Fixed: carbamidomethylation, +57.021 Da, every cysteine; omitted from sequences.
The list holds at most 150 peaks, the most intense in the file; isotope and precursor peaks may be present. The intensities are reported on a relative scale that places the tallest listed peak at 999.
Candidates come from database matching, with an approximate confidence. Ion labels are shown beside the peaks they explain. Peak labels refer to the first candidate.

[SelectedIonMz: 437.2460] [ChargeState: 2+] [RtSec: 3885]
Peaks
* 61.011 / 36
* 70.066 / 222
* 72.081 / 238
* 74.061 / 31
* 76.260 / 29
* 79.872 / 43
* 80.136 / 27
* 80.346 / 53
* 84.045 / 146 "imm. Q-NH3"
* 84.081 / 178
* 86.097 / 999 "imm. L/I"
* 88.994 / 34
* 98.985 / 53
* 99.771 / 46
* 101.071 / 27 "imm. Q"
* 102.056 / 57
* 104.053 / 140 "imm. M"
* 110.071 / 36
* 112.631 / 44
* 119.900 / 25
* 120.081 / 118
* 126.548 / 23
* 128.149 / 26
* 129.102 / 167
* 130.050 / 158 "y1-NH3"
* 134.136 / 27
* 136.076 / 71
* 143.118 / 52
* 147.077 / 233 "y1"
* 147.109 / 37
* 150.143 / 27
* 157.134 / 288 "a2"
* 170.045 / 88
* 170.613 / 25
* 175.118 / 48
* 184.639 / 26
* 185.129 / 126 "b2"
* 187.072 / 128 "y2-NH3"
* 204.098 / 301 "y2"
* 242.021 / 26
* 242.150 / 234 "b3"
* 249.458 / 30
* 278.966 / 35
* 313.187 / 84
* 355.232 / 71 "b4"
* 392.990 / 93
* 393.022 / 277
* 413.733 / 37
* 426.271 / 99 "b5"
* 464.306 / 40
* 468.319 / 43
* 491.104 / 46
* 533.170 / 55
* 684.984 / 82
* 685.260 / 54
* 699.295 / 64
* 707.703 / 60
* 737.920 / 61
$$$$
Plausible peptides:
- ALGIALMGQ 0.99
Modified residues: none | Chemical formula: C38H68N10O11S | Calculated mass: 872.4790 Da | Intensity explained: 50% | Bond coverage: 6 of 8 | Taxon: Schistosoma mansoni | Precursor neutral mass: 872.477 Da | Order taken from the database: A1-L2, L6-M7

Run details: The biological source of the sample is Schistosoma mansoni. The peptides result from digestion with trypsin.